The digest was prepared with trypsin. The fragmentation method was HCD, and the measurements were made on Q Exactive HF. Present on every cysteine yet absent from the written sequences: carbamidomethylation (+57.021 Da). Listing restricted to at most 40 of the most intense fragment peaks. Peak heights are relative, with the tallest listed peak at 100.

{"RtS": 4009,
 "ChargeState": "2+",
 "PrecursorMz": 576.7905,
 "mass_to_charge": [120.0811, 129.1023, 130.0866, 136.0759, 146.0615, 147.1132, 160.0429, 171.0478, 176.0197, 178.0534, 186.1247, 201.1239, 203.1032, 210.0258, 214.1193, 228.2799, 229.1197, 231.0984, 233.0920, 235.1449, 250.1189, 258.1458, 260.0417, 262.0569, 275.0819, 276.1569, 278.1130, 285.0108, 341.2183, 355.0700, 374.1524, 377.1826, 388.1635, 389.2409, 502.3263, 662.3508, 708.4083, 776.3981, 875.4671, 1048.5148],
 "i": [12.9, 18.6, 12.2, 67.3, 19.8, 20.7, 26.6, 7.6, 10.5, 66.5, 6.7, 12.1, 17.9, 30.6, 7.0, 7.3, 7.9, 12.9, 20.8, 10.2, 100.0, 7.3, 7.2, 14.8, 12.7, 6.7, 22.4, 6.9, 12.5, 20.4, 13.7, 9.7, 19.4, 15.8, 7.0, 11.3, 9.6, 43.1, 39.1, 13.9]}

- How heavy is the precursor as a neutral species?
  With 1.00728 as the proton mass, (m/z − 1.00728) × 2 = 1151.566 Da.

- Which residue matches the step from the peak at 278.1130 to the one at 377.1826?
  Measured gap 99.0696 versus residue mass 99.0684: a match to valine (V).

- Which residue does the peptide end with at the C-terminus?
  K = lysine.

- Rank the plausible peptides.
  NYVNCLLEK
Probability: 99%
Next best: none in contention

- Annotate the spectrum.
  129.1023 y1-H2O, 130.0866 y1-NH3, 136.0759 immonium Y, 147.1132 y1, 186.1247 internal VN-CO, 214.1193 internal VN, 250.1189 a2, 258.1458 y2-H2O, 275.0819 internal NC, 276.1569 y2, 278.1130 b2, 374.1524 internal VNC, 377.1826 b3, 388.1635 internal NCL, 389.2409 y3, 502.3263 y4, 662.3508 y5, 776.3981 y6, 875.4671 y7

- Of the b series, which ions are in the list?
  b2 and b3.